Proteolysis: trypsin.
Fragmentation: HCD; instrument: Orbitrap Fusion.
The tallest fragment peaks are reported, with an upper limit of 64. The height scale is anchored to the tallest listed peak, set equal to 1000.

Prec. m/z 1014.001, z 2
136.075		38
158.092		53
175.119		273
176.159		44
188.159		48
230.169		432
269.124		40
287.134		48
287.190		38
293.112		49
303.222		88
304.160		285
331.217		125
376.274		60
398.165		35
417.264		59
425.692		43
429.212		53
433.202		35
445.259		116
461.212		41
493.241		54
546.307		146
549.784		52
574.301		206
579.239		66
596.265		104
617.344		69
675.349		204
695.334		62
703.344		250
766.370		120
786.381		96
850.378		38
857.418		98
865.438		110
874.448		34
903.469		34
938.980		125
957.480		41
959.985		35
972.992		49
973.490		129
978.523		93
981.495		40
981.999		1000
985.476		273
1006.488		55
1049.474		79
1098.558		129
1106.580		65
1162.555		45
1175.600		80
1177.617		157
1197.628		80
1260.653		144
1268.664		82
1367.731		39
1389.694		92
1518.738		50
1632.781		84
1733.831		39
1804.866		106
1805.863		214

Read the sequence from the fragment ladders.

Given a precursor m/z of 1014.001 and a charge of 2+, the neutral mass equals 2025.987 Da.

y ladder, read from the C-terminal end, beginning with water plus a proton (19.018):
y1 175.119: +156.101 = R
y2 304.160: +129.041 = E
y3 433.202: +129.042 = E
y4 596.265: +163.063 = Y
y5 695.334: +99.069 = V
y6 766.370: +71.036 = A
y7 865.438: +99.068 = V
y8 978.523: +113.085 = L/I
y9 1106.580: +128.057 = Q
y10 1177.617: +71.037 = A
From the last y ion to the whole peptide (MH+): 849.38 = a gap (residues unknown)

b series (read from the N-terminus; start 1.007, a proton):
b1 331.217: +330.210 = T with the terminal +229.16
b2 445.259: +114.042 = N
b3 574.301: +129.042 = E
b4 703.344: +129.043 = E
b5 850.378: +147.034 = M(+15.99)
b7 1049.474: +199.096 = tentatively A + Q, order unknown
b8 1162.555: +113.081 = L/I

The matched peptide is (+229.16)-TNEEM(+15.99)AQIVAVYEER, calculated mass 2025.988 Da. The mass differences alone cannot distinguish L from I.

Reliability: 99%
Interpreted peaks: 136.08 (Y immonium); 158.09 (y1-NH3); 175.12 (y1); 230.17 (tag ion); 287.13 (y2-NH3); 303.22 (a1); 304.16 (y2); 331.22 (b1); 417.26 (a2); 433.20 (y3); 445.26 (b2); 546.31 (a3); 574.30 (b3); 579.24 (y4-NH3); 596.27 (y4); 675.35 (a4); 695.33 (y5); 703.34 (b4); 766.37 (y6); 786.38 (b5-CH4SO); 850.38 (b5); 857.42 (b6-CH4SO); 865.44 (y7); 978.52 (y8); 982.00 (p-CH4SO(2+)); 985.48 (b7-CH4SO); 1049.47 (b7); 1098.56 (b8-CH4SO); 1106.58 (y9); 1162.56 (b8); 1177.62 (y10); 1197.63 (b9-CH4SO); 1260.65 (y11-CH4SO); 1268.66 (b10-CH4SO); 1367.73 (b11-CH4SO); 1389.69 (y12-CH4SO); 1518.74 (y13-CH4SO); 1632.78 (y14-CH4SO)